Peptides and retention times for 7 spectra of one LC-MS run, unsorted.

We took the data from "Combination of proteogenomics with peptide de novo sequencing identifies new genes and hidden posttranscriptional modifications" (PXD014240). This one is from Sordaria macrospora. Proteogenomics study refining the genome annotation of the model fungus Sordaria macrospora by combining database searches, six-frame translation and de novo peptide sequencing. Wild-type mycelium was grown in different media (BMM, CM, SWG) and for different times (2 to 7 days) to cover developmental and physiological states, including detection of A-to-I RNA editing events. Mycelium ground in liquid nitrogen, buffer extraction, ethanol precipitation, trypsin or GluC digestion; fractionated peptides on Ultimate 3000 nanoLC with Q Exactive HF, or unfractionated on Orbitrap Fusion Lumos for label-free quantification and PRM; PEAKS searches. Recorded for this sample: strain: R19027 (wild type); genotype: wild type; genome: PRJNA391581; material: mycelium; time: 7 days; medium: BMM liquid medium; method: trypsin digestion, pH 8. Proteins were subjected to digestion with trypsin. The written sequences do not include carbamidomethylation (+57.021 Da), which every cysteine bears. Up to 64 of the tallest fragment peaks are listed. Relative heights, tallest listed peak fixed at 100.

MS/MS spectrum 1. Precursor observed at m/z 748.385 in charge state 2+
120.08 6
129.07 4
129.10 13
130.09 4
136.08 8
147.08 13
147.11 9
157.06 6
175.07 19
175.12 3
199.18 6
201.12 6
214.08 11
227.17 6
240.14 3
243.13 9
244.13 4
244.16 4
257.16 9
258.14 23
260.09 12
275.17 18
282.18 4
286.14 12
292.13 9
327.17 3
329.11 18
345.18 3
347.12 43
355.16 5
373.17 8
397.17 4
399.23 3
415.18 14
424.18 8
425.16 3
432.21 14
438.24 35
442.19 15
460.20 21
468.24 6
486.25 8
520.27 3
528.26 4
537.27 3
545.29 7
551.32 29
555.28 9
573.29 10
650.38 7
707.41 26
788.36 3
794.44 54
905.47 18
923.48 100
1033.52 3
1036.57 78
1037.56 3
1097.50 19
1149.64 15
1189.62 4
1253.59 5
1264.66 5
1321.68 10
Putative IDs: {"SSGDLLESGVLYQK": "99%"}
Fragment annotation:
923.48 y8
1036.57 y9
794.44 y7
347.12 b4
438.24 y3
551.32 y4
707.41 y6
258.14 y2-NH3
460.20 b5
175.07 b2
329.11 b4-H2O
275.17 y2
905.47 y8-H2O
442.19 b5-H2O
432.21 a5
129.10 y1-H2O
147.08 a2
260.09 internal SGD
286.14 internal GDL
214.08 b3-H2O
573.29 b6
257.16 y2-H2O
243.13 internal LE
292.13 internal YQ
147.11 y1
555.28 b6-H2O
136.08 Y immonium
373.17 internal SGDL
545.29 a6
650.38 y5
227.17 internal LL
199.18 internal LL-CO
157.06 b2-H2O
130.09 y1-NH3
244.13 internal SGV
399.23 internal GDLL
tR = 53.3 min

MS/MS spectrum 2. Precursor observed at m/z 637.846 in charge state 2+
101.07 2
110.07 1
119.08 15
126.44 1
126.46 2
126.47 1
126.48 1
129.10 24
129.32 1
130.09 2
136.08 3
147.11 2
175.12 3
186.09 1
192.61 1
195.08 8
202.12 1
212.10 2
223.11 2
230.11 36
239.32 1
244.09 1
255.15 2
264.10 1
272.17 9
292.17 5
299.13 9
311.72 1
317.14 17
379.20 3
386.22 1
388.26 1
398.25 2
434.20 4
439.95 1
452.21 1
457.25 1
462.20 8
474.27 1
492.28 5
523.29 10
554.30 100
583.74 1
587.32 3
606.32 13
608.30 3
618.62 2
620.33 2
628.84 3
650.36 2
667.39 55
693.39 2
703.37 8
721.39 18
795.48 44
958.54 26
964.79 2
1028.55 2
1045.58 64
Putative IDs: {"TQSYKLPANPR": "99%"}
Fragment annotation:
554.30 y5
1045.58 y9
667.39 y6
795.48 y7
230.11 b2
958.54 y8
721.39 b6
317.14 b3
523.29 y9++
299.13 b3-H2O
272.17 y2
462.20 b4-H2O
703.37 b6-H2O
492.28 internal SYKL
292.17 internal YK
628.84 precursor-H2O++
175.12 y1
587.32 y10++
379.20 internal SYK
608.30 b5
136.08 Y immonium
255.15 y2-NH3
650.36 y6-NH3
398.25 y7++
212.10 b2-H2O
1028.55 y9-NH3
101.07 Q immonium
457.25 y4
186.09 internal AN
386.22 y3
202.12 a2
tR = 16.7 min

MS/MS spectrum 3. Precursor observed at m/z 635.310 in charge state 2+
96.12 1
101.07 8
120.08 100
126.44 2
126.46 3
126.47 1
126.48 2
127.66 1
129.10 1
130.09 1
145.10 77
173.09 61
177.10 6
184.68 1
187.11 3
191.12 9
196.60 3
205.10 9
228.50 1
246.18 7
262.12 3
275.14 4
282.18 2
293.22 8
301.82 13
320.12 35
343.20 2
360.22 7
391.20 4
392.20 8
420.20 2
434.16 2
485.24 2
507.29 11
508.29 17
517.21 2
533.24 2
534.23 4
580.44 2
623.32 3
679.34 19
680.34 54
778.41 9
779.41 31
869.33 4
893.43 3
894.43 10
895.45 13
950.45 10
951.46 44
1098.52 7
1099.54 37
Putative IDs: {"TAFGDVGDFNVK": "99%"}
Fragment annotation:
120.08 F immonium
145.10 a2
173.09 b2
320.12 internal FGD
679.34 y6
507.29 y4
950.45 y9
205.10 internal FG
778.41 y7
360.22 y3
246.18 y2
177.10 internal FG-CO
262.12 internal FN
893.43 y8
434.16 internal GDFN
343.20 y3-NH3
130.09 y1-NH3
129.10 y1-H2O
tR = 51.6 min

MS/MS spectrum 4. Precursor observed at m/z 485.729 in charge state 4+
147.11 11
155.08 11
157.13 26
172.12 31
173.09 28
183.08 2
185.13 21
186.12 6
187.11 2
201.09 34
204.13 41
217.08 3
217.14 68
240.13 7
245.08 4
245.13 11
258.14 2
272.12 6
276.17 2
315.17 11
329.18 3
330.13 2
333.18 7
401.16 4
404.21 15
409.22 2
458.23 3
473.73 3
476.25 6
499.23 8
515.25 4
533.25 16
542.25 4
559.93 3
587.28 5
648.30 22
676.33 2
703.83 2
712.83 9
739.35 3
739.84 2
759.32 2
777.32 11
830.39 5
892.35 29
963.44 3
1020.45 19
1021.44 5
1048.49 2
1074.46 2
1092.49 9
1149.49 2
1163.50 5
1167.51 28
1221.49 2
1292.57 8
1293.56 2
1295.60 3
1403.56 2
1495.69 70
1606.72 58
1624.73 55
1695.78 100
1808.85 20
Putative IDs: {"MLAEAEKFKDEDEAEGK": "99%"}
Fragment annotation:
1695.78 y15
1495.69 y13
217.14 a2
1606.72 y14-H2O
1624.73 y14
204.13 y2
201.09 internal AE
892.35 y8
173.09 internal AE-CO
1167.51 y10
157.13 internal LA-CO
185.13 internal LA
1808.85 y16
1020.45 y9
533.25 y5
404.21 y4
315.17 y3-H2O
777.32 y7
147.11 y1
245.13 b2
712.83 y12++
499.23 y13+++
333.18 y3
240.13 internal EK-H2O
272.12 internal AEA
476.25 internal AEKF
186.12 y2-H2O
515.25 y5-H2O
245.08 internal DE
542.25 y14+++
401.16 internal AEAE
329.18 internal AEK
739.35 y13-H2O++
217.08 internal DE-CO
1295.60 y11
759.32 y7-H2O
739.84 y13-NH3++
1149.49 y10-H2O
183.08 internal AE-H2O
330.13 internal EAE
276.17 internal KF
258.14 internal EK
187.11 y2-NH3
703.83 y12-H2O++
tR = 22.7 min

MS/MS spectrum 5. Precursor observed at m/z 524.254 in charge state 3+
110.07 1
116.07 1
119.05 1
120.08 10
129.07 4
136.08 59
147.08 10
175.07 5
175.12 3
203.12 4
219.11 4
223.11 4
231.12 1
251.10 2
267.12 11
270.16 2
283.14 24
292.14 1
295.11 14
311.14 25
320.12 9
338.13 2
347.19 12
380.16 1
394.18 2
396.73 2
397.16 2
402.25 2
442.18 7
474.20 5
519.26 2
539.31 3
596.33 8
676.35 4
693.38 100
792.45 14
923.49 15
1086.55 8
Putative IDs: {"SSYFYMVPGHNIR": "99%"}
Fragment annotation:
693.38 y6
136.08 Y immonium
311.14 internal YF
283.14 internal YF-CO
923.49 y8
792.45 y7
295.11 internal YM
347.19 y6++
267.12 internal YM-CO
120.08 F immonium
147.08 a2
320.12 b3-H2O
596.33 y5
1086.55 y9
442.18 internal FYM
474.20 internal YFY
175.07 b2
203.12 internal MV-CO
223.11 internal SY-CO
676.35 y6-NH3
539.31 y4
175.12 y1
402.25 y3
338.13 b3
394.18 internal YMV
396.73 y7++
519.26 internal PGHNI
270.16 y4++
251.10 internal SY
231.12 internal MV
tR = 44.4 min

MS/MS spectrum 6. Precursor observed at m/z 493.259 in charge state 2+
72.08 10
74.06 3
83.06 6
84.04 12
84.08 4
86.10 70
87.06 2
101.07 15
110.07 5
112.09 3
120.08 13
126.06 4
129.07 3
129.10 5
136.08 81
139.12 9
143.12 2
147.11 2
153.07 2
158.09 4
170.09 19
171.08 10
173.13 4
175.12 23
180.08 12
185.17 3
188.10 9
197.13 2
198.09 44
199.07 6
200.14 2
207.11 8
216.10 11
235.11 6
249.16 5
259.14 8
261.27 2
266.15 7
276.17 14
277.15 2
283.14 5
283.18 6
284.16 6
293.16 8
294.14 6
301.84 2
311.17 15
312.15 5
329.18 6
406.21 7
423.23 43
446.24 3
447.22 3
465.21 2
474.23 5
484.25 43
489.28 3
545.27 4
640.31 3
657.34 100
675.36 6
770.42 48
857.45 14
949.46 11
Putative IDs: {"QSIYAFTR": "99%"}
Fragment annotation:
657.34 y5
136.08 Y immonium
86.10 L/I immonium
770.42 y6
198.09 b2-H2O
484.25 precursor-H2O++
423.23 y3
175.12 y1
311.17 b3-H2O
101.07 a1
857.45 y7
276.17 y2
120.08 F immonium
84.04 Q-NH3 immonium
216.10 b2
188.10 a2
259.14 y2-NH3
207.11 internal YA-CO
406.21 y3-NH3
199.07 b2-NH3
329.18 b3
235.11 internal YA
249.16 internal IY-CO
474.23 b4-H2O
312.15 b3-NH3
545.27 b5-H2O
158.09 y1-NH3
640.31 y5-NH3
74.06 T immonium
112.09 R-NH3 immonium
277.15 internal IY
tR = 34.1 min

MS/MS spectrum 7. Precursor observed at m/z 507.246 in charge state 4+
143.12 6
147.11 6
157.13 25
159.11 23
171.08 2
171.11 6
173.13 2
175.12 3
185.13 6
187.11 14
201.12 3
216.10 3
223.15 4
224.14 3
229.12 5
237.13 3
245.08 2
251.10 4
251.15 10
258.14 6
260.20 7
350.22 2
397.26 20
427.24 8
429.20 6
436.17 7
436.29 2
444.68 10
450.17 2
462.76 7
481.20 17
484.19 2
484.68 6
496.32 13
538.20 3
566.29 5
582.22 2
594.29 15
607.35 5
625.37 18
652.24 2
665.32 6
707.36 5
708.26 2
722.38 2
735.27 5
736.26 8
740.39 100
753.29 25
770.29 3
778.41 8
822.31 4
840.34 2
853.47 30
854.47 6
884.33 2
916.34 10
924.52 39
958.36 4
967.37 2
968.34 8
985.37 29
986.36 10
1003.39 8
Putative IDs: {"TNNHDGNYSVAIDEVHLK": "99%"}
Fragment annotation:
740.39 y6
924.52 y8
853.47 y7
985.37 b9-H2O
753.29 b7
157.13 internal AI-CO
159.11 internal SV-CO
397.26 y3
625.37 y5
481.20 internal DEVH
187.11 internal SV
496.32 y4
251.15 internal HL
986.36 b9-NH3
916.34 b8
736.26 b7-NH3
1003.39 b9
427.24 y7++
462.76 y8++
260.20 y2
143.12 internal VA-CO
147.11 y1
258.14 internal SVA
171.11 internal VA
185.13 internal AI
429.20 internal AIDE
735.27 b7-H2O
566.29 y15+++
607.35 y5-H2O
229.12 internal ID
251.10 internal YS
223.15 internal HL-CO
237.13 internal VH
201.12 internal ID-CO
216.10 b2
722.38 y6-H2O
582.22 b5
350.22 internal VHL
450.17 b4-NH3
245.08 internal DE
tR = 35.8 min